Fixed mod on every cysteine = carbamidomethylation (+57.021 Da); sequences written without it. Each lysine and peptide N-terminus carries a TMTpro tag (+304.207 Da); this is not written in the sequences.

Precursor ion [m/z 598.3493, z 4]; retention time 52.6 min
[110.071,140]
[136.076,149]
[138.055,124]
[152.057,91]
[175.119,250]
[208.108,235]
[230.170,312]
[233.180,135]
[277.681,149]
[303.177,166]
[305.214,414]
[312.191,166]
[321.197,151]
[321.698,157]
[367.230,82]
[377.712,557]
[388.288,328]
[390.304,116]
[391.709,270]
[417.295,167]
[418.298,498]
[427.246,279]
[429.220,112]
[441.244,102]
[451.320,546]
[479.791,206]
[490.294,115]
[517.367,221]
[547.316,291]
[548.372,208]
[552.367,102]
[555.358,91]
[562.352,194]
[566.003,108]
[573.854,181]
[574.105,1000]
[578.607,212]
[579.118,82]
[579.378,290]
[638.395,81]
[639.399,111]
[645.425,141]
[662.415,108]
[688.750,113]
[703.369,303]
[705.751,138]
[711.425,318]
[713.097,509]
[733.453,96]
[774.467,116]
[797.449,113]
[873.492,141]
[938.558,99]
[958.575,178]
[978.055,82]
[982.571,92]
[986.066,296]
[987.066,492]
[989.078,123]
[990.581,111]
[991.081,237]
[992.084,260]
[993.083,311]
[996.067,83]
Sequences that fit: {"LVQEQKPKGS(ph)QR": 0.99}
Elemental formula: C83[13C]21H180N23[15N]6O31P; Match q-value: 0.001; Protein's organism: Homo sapiens; Precursor neutral mass: 2389.368 Da; Stretches of unproven order: Q5-S10
Fragment matches: 418.298 b1+ | 305.214 tag ion | 175.119 y1+ | 517.367 b2+ | 479.791 y6-H3PO4++ | 573.854 precursor-H3PO4++++ | 958.575 y6-H3PO4+ | 303.177 y2+ | 645.425 b3+ | 390.304 a1+ | 774.467 b4+ | 429.220 y4-H3PO4+

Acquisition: The material is from Homo sapiens. Conditions of this sample: material: cortical organoids. The proteins underwent trypsin digestion. Instrument = Orbitrap Fusion Lumos; fragmentation = HCD.